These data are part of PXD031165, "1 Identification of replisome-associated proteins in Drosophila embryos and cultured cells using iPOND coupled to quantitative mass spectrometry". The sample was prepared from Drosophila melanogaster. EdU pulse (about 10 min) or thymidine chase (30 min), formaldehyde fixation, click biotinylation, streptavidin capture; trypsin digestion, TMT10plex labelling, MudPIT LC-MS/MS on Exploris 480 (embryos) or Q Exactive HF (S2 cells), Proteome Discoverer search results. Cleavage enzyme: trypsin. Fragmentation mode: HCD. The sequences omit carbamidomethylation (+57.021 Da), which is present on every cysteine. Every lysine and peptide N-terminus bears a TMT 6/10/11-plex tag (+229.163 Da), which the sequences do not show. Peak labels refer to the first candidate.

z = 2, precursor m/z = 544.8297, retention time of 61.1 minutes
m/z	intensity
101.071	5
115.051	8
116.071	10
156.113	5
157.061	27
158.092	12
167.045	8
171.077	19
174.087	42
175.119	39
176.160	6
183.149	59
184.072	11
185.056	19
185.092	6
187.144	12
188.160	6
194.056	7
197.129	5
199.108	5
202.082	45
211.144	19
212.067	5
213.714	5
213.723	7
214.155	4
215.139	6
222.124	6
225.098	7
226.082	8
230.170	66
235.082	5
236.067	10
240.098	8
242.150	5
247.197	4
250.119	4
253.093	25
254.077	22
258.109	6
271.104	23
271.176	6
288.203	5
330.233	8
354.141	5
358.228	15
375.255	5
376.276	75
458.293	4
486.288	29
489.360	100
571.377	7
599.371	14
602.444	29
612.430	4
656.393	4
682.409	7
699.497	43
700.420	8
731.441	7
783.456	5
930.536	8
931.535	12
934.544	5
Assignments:
- Imm-Q, 101.071
- y1-NH3, 158.092
- y1, 175.119
- intact tag, 230.170
- y2-NH3, 271.176
- y2, 288.203
- a1, 330.233
- b1, 358.228
- a2, 458.293
- b2, 486.288
- a3, 571.377
- b3, 599.371
- b4-H2O, 682.409
- b4, 700.420
- y6, 731.441
- b5-H2O, 783.456
Proposed sequence: QQLTTLR [strong, 90%]
Modified residues: only the fixed ones | Share of listed intensity explained: 23% | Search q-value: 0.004 | Order not fixed by the main ion series: none